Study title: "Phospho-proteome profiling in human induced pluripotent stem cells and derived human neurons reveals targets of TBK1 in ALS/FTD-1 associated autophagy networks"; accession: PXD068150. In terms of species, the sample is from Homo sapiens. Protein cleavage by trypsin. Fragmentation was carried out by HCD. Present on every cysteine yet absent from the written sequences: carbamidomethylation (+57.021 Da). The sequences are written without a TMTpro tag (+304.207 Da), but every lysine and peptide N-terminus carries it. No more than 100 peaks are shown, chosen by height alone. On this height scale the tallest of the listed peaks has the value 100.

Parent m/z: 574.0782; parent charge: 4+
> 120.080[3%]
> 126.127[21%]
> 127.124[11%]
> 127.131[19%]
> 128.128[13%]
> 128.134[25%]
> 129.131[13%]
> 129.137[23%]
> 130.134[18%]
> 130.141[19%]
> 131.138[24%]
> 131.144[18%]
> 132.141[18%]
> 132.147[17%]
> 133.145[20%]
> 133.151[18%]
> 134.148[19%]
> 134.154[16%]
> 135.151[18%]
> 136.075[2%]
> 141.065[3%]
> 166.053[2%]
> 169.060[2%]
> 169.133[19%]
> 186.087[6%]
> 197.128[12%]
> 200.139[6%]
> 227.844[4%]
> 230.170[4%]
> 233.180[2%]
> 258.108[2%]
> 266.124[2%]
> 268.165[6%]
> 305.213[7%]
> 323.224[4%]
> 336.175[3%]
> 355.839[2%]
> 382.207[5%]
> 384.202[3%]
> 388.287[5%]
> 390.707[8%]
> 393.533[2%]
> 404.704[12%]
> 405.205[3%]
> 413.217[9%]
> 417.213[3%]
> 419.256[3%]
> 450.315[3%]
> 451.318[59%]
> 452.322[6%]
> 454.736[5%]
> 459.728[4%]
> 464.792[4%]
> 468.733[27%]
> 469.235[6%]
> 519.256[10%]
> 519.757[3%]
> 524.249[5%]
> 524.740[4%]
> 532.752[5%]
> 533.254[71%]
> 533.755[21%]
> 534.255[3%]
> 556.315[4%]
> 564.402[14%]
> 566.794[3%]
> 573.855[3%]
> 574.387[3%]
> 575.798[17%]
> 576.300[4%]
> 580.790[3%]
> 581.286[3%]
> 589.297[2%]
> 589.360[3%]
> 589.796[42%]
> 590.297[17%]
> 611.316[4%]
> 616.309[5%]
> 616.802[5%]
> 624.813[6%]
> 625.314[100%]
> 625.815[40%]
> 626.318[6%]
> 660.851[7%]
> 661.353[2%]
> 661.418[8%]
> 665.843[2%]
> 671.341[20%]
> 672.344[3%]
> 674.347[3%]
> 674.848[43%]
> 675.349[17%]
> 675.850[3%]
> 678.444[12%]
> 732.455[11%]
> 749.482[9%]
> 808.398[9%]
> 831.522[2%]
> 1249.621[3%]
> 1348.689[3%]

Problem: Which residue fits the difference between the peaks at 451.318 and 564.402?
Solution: Gap: 113.084 | Match: leucine or isoleucine (L/I) | Residue mass: 113.084

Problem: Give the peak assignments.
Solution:
y1	451.318
y2	564.402
y3	678.444
y4	749.482
b1	419.256
b2	556.315
b3	671.341
b3(2+)	336.175
b4	808.398
b4(2+)	404.704
b5(2+)	468.733
b6(2+)	533.254
b6(3+)	355.839
b7(2+)	589.796
b7(3+)	393.533
b8	1249.621
b8(2+)	625.314
b8(3+)	417.213
b9	1348.689
b9(2+)	674.848
y3-17	661.418
y4-17	732.455
y5-17	831.522
y6-17(2+)	464.792
b5-18(2+)	459.728
b6-18(2+)	524.249
b6-17(2+)	524.740
b7-18(2+)	580.790
b8-18(2+)	616.309
b8-17(2+)	616.802
b9-18(2+)	665.843
internal VP-28	169.133
internal AN	186.087
internal VP	197.128
internal QE	258.108
internal HQ	266.124
internal AVP	268.165
internal PVAN	382.207
cleaved tag	305.213
reporter ion	126.127
reporter ion	127.124
reporter ion	127.131
reporter ion	128.128
reporter ion	128.134
reporter ion	129.131
reporter ion	129.137
reporter ion	130.134
reporter ion	130.141
reporter ion	131.138
reporter ion	131.144
reporter ion	132.141
reporter ion	132.147
reporter ion	133.145
reporter ion	133.151
reporter ion	134.148
reporter ion	134.154
reporter ion	135.151
b4(2+) isotope	405.205
y1 isotope	452.322
b5(2+) isotope	469.235
b6(2+) isotope	533.755
b6(2+) 2nd isotope	534.255
b7-18(2+) isotope	581.286
b7(2+) isotope	590.297
b8(2+) isotope	625.815
b8(2+) 2nd isotope	626.318
b3 isotope	672.344
b9(2+) isotope	675.349
b9(2+) 2nd isotope	675.850

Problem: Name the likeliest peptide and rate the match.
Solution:
* NHDHQEIAVPVANLK [99%]

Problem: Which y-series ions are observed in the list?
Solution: y1, y2, y3 and y4.

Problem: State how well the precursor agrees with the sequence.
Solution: Since the calculated m/z is 574.0782, the error works out to +0.1 ppm.

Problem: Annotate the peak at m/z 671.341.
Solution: m/z 671.341 is due to b3, that is, the first 3 residues (NHD), charge 1+.